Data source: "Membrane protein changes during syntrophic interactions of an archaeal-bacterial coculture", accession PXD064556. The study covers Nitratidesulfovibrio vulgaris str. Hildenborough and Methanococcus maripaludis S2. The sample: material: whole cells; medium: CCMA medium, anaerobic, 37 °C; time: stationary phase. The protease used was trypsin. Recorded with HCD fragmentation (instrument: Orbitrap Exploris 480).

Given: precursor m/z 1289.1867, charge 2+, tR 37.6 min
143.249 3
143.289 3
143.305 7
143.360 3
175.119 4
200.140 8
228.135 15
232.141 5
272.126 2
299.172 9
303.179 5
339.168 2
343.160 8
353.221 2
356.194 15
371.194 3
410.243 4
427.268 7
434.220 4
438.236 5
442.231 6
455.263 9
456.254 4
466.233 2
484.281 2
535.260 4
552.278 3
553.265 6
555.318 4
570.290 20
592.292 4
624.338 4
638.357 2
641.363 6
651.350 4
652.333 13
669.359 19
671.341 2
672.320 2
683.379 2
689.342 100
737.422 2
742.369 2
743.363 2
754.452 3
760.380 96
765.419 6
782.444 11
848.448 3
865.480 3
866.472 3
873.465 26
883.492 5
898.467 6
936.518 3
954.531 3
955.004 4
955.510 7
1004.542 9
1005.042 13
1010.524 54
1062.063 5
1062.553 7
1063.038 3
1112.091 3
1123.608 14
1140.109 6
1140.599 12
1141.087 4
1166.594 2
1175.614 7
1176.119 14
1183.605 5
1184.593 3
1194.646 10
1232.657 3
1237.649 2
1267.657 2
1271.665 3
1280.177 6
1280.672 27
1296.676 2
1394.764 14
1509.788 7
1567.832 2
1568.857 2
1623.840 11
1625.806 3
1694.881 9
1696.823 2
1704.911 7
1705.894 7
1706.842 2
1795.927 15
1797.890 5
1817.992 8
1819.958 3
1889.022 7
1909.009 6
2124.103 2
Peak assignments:
| m/z | ion |
|---|---|
| 689.342 | y7 |
| 760.380 | y8 |
| 1010.524 | y10 |
| 1280.672 | parent-NH3^2+ |
| 873.465 | y9 |
| 570.290 | b6 |
| 669.359 | b7 |
| 1795.927 | y18 |
| 228.135 | b2 |
| 356.194 | b4 |
| 1394.764 | y14 |
| 1123.608 | y11 |
| 1176.119 | y24^2+ isotope |
| 652.333 | b7-NH3 |
| 1005.042 | y20^2+ isotope |
| 1623.840 | y16 |
| 782.444 | b8 |
| 1194.646 | y12 |
| 1004.542 | y20^2+ |
| 455.263 | b5 |
| 299.172 | b3 |
| 1694.881 | y17 |
| 200.140 | a2 |
| 1817.992 | b18 |
| 343.160 | int NDL |
| 427.268 | a5 |
| 1889.022 | b19 |
| 955.510 | y19^2+ isotope |
| 1704.911 | b17 |
| 1175.614 | y24^2+ |
| 1509.788 | y15 |
| 765.419 | b8-NH3 |
| 641.363 | a7 |
| 1909.009 | y19 |
| 553.265 | b6-NH3 |
| 1280.177 | parent-H2O^2+ |
| 1140.109 | y23^2+ |
| 898.467 | y18^2+ |
| 303.179 | y3 |
| 438.236 | b5-NH3 |
| 1062.063 | y21^2+ |
| 232.141 | y2 |
| 1183.605 | b12 |
| 883.492 | b9 |
| 955.004 | y19^2+ |
| 434.220 | y4 |
| 592.292 | y6 |
| 651.350 | b7-H2O |
| 175.119 | y1 |
| 936.518 | b10-H2O |
| 552.278 | b6-H2O |
| 866.472 | b9-NH3 |
| 371.194 | int GVDV |
| 954.531 | b10 |
| 754.452 | a8 |
| 865.480 | b9-H2O |
| 1296.676 | b13 |
| 742.369 | y8-H2O |
| 672.320 | y7-NH3 |
| 1567.832 | b16 |
| 339.168 | b4-NH3 |
| 272.126 | int GVD |
ID: NLAGVDVITANDLSAIHIAPGTMAGR - firm, 99%
Mods: none
Mass error: +8.1 ppm
Cleavages seen: 23 of 25
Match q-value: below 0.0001
Measured neutral mass: 2576.359 Da
Order not fixed by the main ion series: N1-L2, G21-T22